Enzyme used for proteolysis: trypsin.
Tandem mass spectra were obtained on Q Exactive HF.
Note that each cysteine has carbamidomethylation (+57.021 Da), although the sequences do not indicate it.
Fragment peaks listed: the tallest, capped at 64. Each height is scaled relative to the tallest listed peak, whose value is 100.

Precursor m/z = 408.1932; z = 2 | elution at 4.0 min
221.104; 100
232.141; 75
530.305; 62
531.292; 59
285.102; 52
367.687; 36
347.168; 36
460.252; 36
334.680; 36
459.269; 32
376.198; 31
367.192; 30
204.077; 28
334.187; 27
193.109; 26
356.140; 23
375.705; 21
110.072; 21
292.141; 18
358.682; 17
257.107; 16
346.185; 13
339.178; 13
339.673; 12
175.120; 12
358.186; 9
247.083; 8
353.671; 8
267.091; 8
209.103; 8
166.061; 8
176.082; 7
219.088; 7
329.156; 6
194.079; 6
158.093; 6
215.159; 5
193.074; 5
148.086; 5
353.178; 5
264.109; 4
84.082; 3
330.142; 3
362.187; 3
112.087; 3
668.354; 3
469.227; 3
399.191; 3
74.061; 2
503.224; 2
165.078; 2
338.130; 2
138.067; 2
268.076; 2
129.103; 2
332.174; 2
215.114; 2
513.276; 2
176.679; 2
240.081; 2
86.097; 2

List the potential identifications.
HAYPDGR (probable, 90%)

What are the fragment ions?
ion	m/z
imm(H)	110.072
imm(R-17)	112.087
y1-17	158.093
y1	175.120
b2	209.103
y2-17	215.114
y2	232.141
y3-18	329.156
y3-17	330.142
y3	347.168
prec-18^2	399.191
b4	469.227
Probable second peptide in the scan: M(ox)HAINGR/2 at m/z 407.70, with b2 285.102, y3 346.185, b3 356.140, y4 459.269, y5 530.305